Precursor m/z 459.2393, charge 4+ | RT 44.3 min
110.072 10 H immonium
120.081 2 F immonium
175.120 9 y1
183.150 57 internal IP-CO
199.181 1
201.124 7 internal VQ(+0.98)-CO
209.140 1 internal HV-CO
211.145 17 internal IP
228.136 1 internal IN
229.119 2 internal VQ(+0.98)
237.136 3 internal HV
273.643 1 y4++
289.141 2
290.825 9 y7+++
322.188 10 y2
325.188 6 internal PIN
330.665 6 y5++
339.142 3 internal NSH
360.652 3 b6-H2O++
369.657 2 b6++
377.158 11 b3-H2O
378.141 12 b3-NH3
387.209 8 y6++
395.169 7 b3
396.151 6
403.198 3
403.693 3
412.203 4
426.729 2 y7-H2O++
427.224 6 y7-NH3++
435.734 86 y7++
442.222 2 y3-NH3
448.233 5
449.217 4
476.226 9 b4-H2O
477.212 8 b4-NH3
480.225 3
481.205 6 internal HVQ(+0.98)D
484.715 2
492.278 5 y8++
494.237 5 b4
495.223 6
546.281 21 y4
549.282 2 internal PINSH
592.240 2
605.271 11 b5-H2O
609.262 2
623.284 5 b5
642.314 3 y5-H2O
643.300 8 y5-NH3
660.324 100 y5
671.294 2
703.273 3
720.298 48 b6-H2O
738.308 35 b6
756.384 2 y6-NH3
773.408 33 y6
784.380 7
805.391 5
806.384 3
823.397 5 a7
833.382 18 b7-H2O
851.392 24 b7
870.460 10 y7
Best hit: EQHVQ(+0.98)DIIPINSHFR
Estimated probability: 80%
Other possibilities: EQ(+0.98)HVQDIIPINSHFR (confidence 15%)
Protein: Inositol polyphosphate 5-phosphatase OCRL (OCRL, Q01968)
Protein positions: 49-63

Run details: The sample material stems from Homo sapiens. Digestion protease: trypsin. Fragmentation used: HCD.